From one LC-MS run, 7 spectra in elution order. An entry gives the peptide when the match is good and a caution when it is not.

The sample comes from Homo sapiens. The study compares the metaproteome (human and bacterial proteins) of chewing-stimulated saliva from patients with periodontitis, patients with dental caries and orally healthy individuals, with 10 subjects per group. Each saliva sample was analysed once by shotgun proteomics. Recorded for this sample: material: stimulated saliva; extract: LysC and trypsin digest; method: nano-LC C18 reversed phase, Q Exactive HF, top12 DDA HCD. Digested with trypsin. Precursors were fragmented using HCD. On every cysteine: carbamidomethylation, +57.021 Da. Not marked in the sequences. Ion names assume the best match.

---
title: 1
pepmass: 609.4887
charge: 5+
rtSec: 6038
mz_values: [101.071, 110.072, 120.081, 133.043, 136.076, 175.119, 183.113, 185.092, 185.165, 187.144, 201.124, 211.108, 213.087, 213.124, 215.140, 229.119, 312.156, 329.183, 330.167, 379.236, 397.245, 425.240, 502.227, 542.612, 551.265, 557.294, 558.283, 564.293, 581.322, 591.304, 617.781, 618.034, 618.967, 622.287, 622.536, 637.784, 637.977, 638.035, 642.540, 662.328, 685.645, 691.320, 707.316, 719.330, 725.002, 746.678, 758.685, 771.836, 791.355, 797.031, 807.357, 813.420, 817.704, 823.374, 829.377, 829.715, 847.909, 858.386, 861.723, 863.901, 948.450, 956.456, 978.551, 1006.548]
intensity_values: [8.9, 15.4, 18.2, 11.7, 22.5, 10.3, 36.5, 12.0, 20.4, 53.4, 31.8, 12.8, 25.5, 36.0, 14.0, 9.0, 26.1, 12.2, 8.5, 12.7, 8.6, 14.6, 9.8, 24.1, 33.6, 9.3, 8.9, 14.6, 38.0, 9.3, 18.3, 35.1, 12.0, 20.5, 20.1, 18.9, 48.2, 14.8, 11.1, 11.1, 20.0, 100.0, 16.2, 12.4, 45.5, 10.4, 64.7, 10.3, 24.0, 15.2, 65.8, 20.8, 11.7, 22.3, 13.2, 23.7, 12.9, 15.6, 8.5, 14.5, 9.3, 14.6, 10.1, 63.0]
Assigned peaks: y1 +R (175.119) | y11(2+) (813.420) | y11(3+) (542.612) | y13(3+) +ND (618.967) | y14(2+) +G (956.456) | y14(3+) (637.977) | y15(3+) +C (691.320) | y16(3+) +T (725.002) | y17(3+) +T (758.685) | y18(3+) +D (797.031) | y19(3+) +P (829.377) | b2 +EV (229.119) | b3 +T (330.167) | b5 +IN (557.294) | y9-NH3(2+) (662.328) | b2-H2O (211.108) | b3-H2O (312.156) | b4-H2O (425.240) | a2 (201.124) | internal-TIN (329.183) | imm(Q) (101.071) | imm(H) (110.072) | imm(C(cam)) (133.043) | y19(3+)+i (829.715)
Suggested sequence: EVTINPDTTCGNDWVCEHRWRQIR isolated at M+1 (0.90)
Calculated monoisotopic mass: 3041.3985 Da

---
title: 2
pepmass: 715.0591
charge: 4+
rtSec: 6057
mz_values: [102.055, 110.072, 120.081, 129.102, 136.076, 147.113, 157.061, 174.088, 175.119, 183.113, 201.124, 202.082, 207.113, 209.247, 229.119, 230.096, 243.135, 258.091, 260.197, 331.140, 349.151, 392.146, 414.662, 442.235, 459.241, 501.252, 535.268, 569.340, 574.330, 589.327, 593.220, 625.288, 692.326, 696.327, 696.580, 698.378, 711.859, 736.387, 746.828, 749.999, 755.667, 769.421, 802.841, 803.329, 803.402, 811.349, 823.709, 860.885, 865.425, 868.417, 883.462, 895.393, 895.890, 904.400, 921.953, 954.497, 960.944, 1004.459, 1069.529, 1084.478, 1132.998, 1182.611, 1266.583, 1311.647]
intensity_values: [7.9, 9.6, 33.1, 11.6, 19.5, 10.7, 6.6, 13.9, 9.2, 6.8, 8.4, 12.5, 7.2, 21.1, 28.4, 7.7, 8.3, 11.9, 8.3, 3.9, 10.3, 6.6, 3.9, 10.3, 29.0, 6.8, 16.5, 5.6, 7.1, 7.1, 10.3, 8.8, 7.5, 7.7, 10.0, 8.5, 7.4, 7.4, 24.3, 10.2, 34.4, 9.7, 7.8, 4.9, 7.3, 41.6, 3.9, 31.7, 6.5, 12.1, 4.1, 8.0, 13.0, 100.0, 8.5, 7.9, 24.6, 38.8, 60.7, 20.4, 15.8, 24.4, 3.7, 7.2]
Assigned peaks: y1 +R (175.119) | y9(2+) (625.288) | y11(2+) +NE (746.828) | y12(2+) +E (811.349) | y13(2+) +V (860.885) | y14(2+) +S (904.400) | y15(2+) +L (960.944) | y16(2+) +S (1004.459) | y17(2+) +C (1084.478) | y18(2+) +P (1132.998) | y18(3+) (755.667) | b2 +NS (202.082) | b3 +F (349.151) | b5 +ED (593.220) | y12-NH3(2+) (802.841) | y14-H2O(2+) (895.393) | y14-NH3(2+) (895.890) | b3-H2O (331.140) | a2 (174.088) | internal-SL-H2O (183.113) | internal-SL (201.124) | internal-VE (229.119) | internal-PC-CO (230.096) | internal-PC (258.091) | internal-FED (392.146) | imm(E) (102.055) | imm(H) (110.072) | imm(F) (120.081) | imm(Y) (136.076)
Suggested sequence: NSFEDPCSLSVENENYARHWCSR (0.99)
Calculated monoisotopic mass: 2856.1980 Da | Organism: Homo sapiens

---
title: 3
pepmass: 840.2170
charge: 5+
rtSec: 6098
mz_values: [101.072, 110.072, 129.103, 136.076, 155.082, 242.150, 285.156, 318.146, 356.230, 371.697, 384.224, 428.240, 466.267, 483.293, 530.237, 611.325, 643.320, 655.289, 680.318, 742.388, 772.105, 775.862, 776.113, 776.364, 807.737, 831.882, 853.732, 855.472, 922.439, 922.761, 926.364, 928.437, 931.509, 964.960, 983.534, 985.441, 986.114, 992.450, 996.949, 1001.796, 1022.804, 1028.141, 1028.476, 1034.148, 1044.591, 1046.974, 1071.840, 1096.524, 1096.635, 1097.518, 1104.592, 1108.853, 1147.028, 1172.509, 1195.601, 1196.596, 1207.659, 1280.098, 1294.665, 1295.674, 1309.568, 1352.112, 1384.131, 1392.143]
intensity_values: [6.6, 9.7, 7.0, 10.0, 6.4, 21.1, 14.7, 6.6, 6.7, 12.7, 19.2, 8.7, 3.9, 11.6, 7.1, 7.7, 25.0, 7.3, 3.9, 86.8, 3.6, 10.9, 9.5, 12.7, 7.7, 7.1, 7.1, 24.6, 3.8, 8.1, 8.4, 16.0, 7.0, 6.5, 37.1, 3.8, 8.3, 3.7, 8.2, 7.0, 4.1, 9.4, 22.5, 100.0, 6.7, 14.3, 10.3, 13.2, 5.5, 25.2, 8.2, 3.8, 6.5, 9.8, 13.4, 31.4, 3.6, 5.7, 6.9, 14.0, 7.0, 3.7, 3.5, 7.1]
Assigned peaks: y5 (611.325) | y10 (1172.509) | y11 +H (1309.568) | y11(2+) (655.289) | y18(2+) (1046.974) | y20(2+) +TV (1147.028) | y24(2+) (1392.143) | y24(3+) (928.437) | y26(3+) +GY (1001.796) | y27(3+) +P (1034.148) | y28(3+) +L (1071.840) | b4 (530.237) | b5 +L (643.320) | b6 +V (742.388) | b6(2+) (371.697) | b7 +I (855.472) | b7(2+) (428.240) | b8 +Q (983.534) | y1-H2O (129.103) | b21-NH3(2+) (1195.601) | internal-PG (155.082) | internal-IQ (242.150) | internal-PGY (318.146) | internal-PGYPQH (680.318) | imm(Q) (101.072) | imm(H) (110.072) | imm(Y) (136.076)
Suggested sequence: HYQTLVIQLPGYPQHQTVTTTEITHHGTCQDVNHNK isolated at M+1 (0.90)
Calculated monoisotopic mass: 4195.0294 Da | Organism: Homo sapiens

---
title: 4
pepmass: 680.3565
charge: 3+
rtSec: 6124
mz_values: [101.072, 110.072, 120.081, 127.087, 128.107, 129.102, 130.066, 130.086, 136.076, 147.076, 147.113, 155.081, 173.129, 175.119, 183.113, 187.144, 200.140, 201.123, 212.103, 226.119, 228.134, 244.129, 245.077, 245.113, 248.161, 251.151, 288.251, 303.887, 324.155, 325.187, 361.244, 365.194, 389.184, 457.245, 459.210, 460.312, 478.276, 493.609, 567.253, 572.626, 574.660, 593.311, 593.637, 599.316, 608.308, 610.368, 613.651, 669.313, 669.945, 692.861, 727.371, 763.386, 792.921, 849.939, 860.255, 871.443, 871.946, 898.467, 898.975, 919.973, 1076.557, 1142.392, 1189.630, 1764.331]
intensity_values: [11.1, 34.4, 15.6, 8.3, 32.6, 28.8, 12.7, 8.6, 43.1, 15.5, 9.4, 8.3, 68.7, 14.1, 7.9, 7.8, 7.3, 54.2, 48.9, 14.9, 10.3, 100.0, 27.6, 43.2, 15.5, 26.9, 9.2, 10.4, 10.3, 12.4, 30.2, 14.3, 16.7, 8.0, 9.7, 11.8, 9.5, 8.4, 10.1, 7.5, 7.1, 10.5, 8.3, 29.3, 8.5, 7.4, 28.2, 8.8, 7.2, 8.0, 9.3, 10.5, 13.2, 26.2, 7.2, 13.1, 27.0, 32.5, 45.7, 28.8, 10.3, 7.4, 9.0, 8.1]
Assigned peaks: y1 +K (147.113) | y2 +T (248.161) | y3 +L (361.244) | y4 +V (460.312) | y9 (1076.557) | y10 +L (1189.630) | y15(2+) (871.443) | y16(2+) +P (919.973) | y16(3+) (613.651) | b2 +VT (201.123) | y1-H2O (129.102) | y1-NH3 (130.086) | b2-H2O (183.113) | a2 (173.129) | internal-PNL (325.187) | imm(H) (110.072) | y15(2+)+i (871.946)
Suggested sequence: VTPNLMGHLCGNQ(deam)RVLTK (0.65) or VTPNLMGHLCGN(deam)QRVLTK (0.20)
Too few site-determining ions to place the modification firmly.
Organism: Homo sapiens

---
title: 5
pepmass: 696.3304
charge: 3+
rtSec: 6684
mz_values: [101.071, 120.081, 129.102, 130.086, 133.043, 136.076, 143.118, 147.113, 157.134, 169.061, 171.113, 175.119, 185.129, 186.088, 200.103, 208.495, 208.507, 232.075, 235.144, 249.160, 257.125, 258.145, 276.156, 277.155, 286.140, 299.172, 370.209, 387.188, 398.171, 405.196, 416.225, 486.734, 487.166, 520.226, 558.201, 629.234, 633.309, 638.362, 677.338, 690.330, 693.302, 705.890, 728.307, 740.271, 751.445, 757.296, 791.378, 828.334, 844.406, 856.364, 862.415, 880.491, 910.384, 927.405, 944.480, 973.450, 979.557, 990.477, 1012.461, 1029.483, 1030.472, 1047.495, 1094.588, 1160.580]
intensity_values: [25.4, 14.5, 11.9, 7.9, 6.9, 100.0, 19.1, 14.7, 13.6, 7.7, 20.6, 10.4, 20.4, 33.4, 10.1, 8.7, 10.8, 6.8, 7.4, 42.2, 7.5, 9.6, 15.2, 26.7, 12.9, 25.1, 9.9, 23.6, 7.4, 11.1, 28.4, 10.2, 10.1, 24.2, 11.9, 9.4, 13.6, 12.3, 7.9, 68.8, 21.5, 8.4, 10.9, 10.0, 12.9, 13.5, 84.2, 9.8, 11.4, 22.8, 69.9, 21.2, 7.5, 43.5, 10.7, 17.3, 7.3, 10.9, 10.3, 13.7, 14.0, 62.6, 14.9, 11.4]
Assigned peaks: y1 +K (147.113) | y2 +E (276.156) | y3 +E (405.196) | y4 +D (520.226) | y5 +L (633.309) | y6 +G (690.330) | y7 +T (791.378) | y8 +A (862.415) | y9 +Q (990.477) | y10 +G (1047.495) | y11 +L (1160.580) | b2 +VA (171.113) | b3 +Q (299.172) | b4 +A (370.209) | b6 +CY (693.302) | b7 +Y (856.364) | b8 +A (927.405) | y1-H2O (129.102) | y1-NH3 (130.086) | y2-H2O (258.145) | y3-H2O (387.188) | y8-H2O (844.406) | y9-NH3 (973.450) | y9-H2O(2+) (486.734) | y10-H2O (1029.483) | y10-NH3 (1030.472) | b8-NH3 (910.384) | a2 (143.118) | internal-AL-CO (157.134) | internal-AL (185.129) | internal-GQ (186.088) | internal-AQ (200.103) | internal-AC (232.075) | internal-GQA (257.125) | internal-GLD (286.140) | internal-YYA (398.171) | internal-CYY (487.166) | internal-ACYY (558.201) | imm(Q) (101.071) | imm(C(cam)) (133.043) | imm(Y) (136.076)
Suggested sequence: VAQACYYALGQATGLDEEK (0.99)
Calculated monoisotopic mass: 2085.9677 Da | Organism: Homo sapiens

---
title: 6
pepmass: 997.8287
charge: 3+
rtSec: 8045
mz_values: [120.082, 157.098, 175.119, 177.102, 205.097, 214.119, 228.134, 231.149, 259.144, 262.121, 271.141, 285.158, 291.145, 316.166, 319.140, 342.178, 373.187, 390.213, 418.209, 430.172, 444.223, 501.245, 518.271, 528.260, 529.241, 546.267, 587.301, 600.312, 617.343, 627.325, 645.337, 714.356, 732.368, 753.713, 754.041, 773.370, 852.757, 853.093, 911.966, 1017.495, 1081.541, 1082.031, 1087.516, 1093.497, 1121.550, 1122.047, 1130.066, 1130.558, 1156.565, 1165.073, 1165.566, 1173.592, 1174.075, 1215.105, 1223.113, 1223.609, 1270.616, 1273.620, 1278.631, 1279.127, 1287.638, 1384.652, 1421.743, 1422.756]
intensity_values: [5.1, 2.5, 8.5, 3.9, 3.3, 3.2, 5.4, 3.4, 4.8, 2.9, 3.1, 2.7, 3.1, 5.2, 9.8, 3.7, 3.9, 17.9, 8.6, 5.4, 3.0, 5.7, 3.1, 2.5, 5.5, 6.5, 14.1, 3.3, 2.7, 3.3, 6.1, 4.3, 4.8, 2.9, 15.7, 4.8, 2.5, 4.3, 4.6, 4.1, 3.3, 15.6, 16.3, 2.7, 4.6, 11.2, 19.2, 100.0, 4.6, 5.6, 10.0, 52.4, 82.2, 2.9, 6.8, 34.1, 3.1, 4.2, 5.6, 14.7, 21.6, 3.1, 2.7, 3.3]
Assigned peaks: y1 +R (175.119) | y5 (773.370) | y8 +PFR (1173.592) | y8(2+) (587.301) | y14(2+) (911.966) | y17(2+) +PNE (1082.031) | y18(2+) +P (1130.558) | y19(2+) +S (1174.075) | y20(2+) +V (1223.609) | y21(2+) +Q (1287.638) | b2 +GF (205.097) | b3 +G (262.121) | b4 +G (319.140) | b5 +V (418.209) | b6 +Q (546.267) | b7 +V (645.337) | b8 +S (732.368) | y8-NH3 (1156.565) | y9-H2O (1270.616) | y18-H2O(2+) (1121.550) | y18-NH3(2+) (1122.047) | y19-H2O(2+) (1165.073) | y19-NH3(2+) (1165.566) | y20-NH3(2+) (1215.105) | y21-H2O(2+) (1278.631) | y21-NH3(2+) (1279.127) | b6-H2O (528.260) | b6-NH3 (529.241) | b7-H2O (627.325) | b8-H2O (714.356) | a2 (177.102) | a4 (291.145) | a5 (390.213) | a6 (518.271) | a7 (617.343) | internal-GV (157.098) | internal-NV (214.119) | internal-VQ (228.134) | internal-GVQ (285.158) | internal-GGVQ (342.178) | imm(F) (120.082)
Suggested sequence: GFGGVQVSPPNENVAIHN(deam)PFRPWWER (0.80) or GFGGVQVSPPNEN(deam)VAIHNPFRPWWER (0.05)
Too few site-determining ions to place the modification firmly.

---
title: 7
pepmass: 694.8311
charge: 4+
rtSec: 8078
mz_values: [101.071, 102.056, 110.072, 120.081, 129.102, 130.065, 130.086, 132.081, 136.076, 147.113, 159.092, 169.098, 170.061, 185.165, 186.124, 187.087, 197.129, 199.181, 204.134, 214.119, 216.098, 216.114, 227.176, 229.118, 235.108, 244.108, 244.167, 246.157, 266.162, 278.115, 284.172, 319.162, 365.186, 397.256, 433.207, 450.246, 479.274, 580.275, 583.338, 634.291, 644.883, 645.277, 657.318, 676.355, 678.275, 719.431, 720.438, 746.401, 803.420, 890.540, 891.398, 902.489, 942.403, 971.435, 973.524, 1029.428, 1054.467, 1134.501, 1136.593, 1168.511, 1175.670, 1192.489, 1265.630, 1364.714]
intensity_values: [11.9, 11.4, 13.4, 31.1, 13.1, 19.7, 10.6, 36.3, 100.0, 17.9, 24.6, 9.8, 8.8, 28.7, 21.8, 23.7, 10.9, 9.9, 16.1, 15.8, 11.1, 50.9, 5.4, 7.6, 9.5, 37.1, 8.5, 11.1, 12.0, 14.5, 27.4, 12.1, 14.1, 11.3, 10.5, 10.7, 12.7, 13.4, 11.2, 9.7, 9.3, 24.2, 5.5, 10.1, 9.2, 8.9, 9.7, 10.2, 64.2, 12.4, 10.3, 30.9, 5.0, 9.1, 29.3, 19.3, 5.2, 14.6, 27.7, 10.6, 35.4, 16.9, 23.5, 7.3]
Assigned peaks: y1 +K (147.113) | y2 +H (284.172) | y3 +I (397.256) | y4 +W (583.338) | y5 +Y (746.401) | y6 +G (803.420) | y7 +V (902.489) | y8 +A (973.524) | y9 +Y (1136.593) | y10 +E (1265.630) | y11 +V (1364.714) | b2 +GW (244.108) | b9 (971.435) | b10 +Y (1134.501) | y1-H2O (129.102) | y1-NH3 (130.086) | y2-H2O (266.162) | y5-NH3(2+) (365.186) | a2 (216.114) | internal-NV-CO (186.124) | internal-NV (214.119) | internal-VE (229.118) | internal-YA (235.108) | internal-YN (278.115) | imm(Q) (101.071) | imm(E) (102.056) | imm(H) (110.072) | imm(Y) (136.076) | imm(W) (159.092)
Suggested sequence: GWQDRGPSSYYNVEYAVGYWIHK isolated at M+1 (0.90)
Calculated monoisotopic mass: 2774.2877 Da | Organism: Homo sapiens